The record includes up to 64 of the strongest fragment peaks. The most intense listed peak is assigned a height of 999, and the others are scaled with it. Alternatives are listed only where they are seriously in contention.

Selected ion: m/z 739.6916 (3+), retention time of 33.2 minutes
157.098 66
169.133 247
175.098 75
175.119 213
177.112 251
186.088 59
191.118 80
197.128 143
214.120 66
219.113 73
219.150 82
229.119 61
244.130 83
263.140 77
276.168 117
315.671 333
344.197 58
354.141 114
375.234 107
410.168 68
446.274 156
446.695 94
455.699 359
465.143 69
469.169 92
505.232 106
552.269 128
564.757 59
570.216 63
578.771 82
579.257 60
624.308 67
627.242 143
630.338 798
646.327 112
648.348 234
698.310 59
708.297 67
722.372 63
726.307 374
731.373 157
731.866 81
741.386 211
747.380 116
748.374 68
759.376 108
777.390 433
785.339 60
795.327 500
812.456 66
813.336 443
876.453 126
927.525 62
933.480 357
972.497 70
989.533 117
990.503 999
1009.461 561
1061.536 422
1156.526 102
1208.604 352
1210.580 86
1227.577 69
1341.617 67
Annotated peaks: {"175.119": "y1+ +R", "276.168": "y2+ +T", "375.234": "y3+ +V", "446.274": "y4+ +A", "648.348": "y5+ +W(+15.99)", "777.390": "y6+ +E", "876.453": "y7+ +V", "933.480": "y8+ +G", "990.503": "y9+ +G", "1061.536": "y10+ +A", "1208.604": "y11+ +F", "354.141": "b3+ +SEH", "469.169": "b4+ +D", "570.216": "b5+ +T", "627.242": "b6+ +G", "726.307": "b7+ +V", "813.336": "b8+ +S", "455.699": "b9++ +P", "1009.461": "b10+ +V", "505.232": "b10++", "1156.526": "b11+ +F", "578.771": "b11++", "1227.577": "b12+ +A", "1341.617": "b14+ +GG", "630.338": "y5-H2O+", "315.671": "y5-H2O++", "759.376": "y6-H2O+", "972.497": "y9-H2O+", "708.297": "b7-H2O+", "795.327": "b8-H2O+", "446.695": "b9-H2O++", "698.310": "a7+", "785.339": "a8+", "157.098": "internal GV", "169.133": "internal PV-CO", "186.088": "internal AGG", "191.118": "internal FA-CO", "197.128": "internal PV", "214.120": "internal GGV", "219.113": "internal FA", "229.119": "internal VE", "244.130": "internal GVS", "344.197": "internal PVF"}
Plausible peptides:
1. SEHDTGVSPVFAGGVEW(+15.99)AVTR, fairly high
Monoisotopic mass: 2216.0498 Da
Precursor mass error: +1.4 ppm
Intensity explained: 81%
Bonds covered: 18 of 20
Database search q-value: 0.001
Observed mass: 2216.053 Da

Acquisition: Proteins were digested with trypsin. Measured on Orbitrap Exploris 240 (HCD).